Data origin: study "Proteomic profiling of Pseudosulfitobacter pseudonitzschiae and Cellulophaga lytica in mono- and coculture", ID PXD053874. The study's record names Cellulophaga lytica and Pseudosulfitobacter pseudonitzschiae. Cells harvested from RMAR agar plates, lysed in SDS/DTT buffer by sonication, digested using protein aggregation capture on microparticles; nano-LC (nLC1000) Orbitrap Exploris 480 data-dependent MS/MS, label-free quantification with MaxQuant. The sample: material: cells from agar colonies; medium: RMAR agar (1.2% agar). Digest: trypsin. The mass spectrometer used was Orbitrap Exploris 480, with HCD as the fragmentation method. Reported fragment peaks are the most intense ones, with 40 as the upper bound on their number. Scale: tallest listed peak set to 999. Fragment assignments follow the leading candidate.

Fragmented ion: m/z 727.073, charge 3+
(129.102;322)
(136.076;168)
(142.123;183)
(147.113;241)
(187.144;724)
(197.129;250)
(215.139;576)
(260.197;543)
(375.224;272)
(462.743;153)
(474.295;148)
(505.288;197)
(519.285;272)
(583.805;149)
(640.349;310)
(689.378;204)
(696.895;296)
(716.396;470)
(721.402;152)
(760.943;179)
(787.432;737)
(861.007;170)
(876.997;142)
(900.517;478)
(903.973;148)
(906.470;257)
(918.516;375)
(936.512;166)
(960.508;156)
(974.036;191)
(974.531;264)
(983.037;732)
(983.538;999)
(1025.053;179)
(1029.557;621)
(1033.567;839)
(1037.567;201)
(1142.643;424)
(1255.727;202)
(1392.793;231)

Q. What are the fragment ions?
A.
129.102  y1-H2O
147.113  y1
187.144  a2
197.129  b2-H2O
215.139  b2
260.197  y2
375.224  y3
462.743  b8++
474.295  y4
519.285  b9++
640.349  b11++
689.378  y18+++
696.895  b12++
716.396  y6
721.402  p-NH3+++
760.943  y13++
861.007  y15++
900.517  y8
906.470  b8-H2O
918.516  y16++
960.508  b17++
974.036  y17-H2O++
974.531  y17-NH3++
983.037  y17++
983.538  y17++ iso1
1025.053  y18-NH3++
1029.557  y9
1033.567  y18++
1037.567  b9
1142.643  y10
1255.727  y11

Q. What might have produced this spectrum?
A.
1. ITEDTVKHLLELANQVDLK	99%